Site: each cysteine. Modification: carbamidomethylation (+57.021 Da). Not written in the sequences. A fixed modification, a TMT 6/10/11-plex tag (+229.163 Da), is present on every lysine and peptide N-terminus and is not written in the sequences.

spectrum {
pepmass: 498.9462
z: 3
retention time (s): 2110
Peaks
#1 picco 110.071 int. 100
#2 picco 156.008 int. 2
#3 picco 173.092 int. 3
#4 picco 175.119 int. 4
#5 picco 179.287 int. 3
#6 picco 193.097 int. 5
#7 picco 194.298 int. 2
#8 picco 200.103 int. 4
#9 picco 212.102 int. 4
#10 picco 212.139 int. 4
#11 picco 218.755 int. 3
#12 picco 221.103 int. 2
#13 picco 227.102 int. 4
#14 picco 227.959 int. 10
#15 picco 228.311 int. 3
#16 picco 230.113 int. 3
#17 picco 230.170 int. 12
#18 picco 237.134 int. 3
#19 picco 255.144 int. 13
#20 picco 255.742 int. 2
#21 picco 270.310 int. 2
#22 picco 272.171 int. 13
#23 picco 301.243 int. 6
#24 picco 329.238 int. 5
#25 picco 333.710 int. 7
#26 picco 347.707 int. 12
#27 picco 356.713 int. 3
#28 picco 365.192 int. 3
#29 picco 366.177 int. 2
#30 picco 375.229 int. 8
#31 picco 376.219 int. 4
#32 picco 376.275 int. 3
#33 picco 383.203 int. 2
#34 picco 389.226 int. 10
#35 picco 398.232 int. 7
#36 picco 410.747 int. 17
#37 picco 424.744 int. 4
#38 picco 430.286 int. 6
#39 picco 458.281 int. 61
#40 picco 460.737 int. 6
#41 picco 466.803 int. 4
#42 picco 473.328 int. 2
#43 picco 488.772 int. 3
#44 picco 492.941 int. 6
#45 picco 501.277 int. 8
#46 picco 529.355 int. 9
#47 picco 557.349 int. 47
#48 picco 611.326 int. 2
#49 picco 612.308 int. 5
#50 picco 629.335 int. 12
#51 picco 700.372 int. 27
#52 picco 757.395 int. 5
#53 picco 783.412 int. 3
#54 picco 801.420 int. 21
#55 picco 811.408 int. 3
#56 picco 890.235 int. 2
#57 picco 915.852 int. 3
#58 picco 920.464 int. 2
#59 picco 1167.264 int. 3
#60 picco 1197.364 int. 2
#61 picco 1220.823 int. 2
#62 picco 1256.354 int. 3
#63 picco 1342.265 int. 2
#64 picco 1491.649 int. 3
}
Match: VEVHTAQTQPR - firm
Calculated mass: 1493.8153 Da
Precursor mass error: +1.0 ppm
Explained intensity: 78%
Precursor neutral mass: 1493.817 Da
Order not shown by the fragments: T8-Q9
Marked peaks:
- 175.119: y1
- 272.171: y2
- 501.277: y4
- 629.335: y5
- 700.372: y6
- 801.420: y7
- 329.238: b1
- 458.281: b2
- 557.349: b3
- 347.707: b4 2+
- 398.232: b5 2+
- 255.144: y2-NH3
- 383.203: y3-NH3
- 611.326: y5-H2O
- 612.308: y5-NH3
- 783.412: y7-H2O
- 920.464: y8-H2O
- 460.737: y8-H2O 2+
- 389.226: b5-H2O 2+
- 424.744: b6-H2O 2+
- 488.772: b7-H2O 2+
- 301.243: a1
- 430.286: a2
- 529.355: a3
- 492.941: precursor-H2O 3+
- 173.092: internal-TA
- 200.103: internal-AQ
- 212.102: internal-QT-H2O
- 230.113: internal-QT
- 237.134: internal-VH
- 366.177: internal-EVH
- 110.071: Imm-H
- 230.170: whole tag

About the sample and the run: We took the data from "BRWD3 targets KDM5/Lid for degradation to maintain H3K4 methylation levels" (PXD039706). The specimen is from Drosophila melanogaster. The sample: material: embryos; time: 18-24 h after egg laying; extract: anti-HA immunoprecipitation; mixed conditions: BRWD3-HA IP and Oregon-R control IP, 3 replicates each. Cleavage enzyme: trypsin. Measured on Orbitrap Fusion (HCD).